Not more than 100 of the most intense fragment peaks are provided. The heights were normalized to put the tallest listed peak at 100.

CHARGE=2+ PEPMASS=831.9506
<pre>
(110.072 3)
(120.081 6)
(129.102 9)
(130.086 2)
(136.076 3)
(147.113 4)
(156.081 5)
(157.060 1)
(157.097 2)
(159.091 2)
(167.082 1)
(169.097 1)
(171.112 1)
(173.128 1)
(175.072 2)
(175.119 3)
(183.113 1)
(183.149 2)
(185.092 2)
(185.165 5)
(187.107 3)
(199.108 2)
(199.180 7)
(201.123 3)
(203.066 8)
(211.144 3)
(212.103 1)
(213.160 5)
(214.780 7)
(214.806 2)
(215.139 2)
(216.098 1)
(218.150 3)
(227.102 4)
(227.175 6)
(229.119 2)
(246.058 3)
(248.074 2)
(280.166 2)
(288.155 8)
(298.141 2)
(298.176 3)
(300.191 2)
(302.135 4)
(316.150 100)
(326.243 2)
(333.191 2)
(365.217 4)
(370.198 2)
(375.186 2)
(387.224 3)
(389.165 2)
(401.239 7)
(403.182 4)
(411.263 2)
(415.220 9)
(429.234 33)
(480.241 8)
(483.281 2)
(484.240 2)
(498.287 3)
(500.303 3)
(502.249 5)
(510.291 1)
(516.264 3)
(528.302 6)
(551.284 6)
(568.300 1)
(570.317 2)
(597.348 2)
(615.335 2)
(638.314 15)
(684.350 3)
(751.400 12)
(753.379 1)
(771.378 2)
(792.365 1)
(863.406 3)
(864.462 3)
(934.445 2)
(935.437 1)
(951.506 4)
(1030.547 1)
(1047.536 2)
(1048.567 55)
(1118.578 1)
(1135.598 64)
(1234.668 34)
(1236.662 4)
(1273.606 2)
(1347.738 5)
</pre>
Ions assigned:
120.081,imm. F
129.102,y1-H2O
130.086,y1-NH3
147.113,y1
157.097,internal SP-CO
167.082,internal SP-H2O
169.097,internal VS-H2O
175.072,a2
185.092,internal SP
185.165,internal IV-CO
187.107,internal VS
199.180,internal II-CO
201.123,y2-NH3
203.066,b2
213.160,internal IV
218.150,y2
227.175,internal II
229.119,internal DI
280.166,internal PSI-H2O
288.155,a3
298.141,b3-H2O
298.176,internal PSI
300.191,internal IVS
316.150,b3
326.243,internal IIV
365.217,y3
401.239,a4
411.263,internal PSIL
429.234,b4
480.241,y4
510.291,b5-H2O
528.302,b5
551.284,y5
568.300,y11++
615.335,b6
638.314,y6
751.400,y7
951.506,y9
1030.547,y10-H2O
1048.567,y10
1118.578,y11-NH3
1135.598,y11
1234.668,y12
Sequence: SDIIVSPSILSAN(+0.98)FAK
Conf.: confident
Modified residues: deamidation on N13
Formula: C75H123N17O25
Monoisotopic mass: 1661.8876 Da
Precursor mass error: -0.6 ppm
Intensity explained: 78%
Bonds covered: 13 of 15
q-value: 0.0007
Taxon: Brachypodium distachyon
Measured neutral mass: 1661.887 Da
Residues whose order the peaks leave open: S1-D2, S8-I9

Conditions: The sample derives from Brachypodium distachyon. The sample: material: leaf; health: healthy; extract: co-immunoprecipitation eluate, in-gel trypsin digest. Proteolysis: trypsin. Source instrument: Q Exactive HF. Processing: isotope clusters collapsed and converted to charge 1; other peaks left as measured.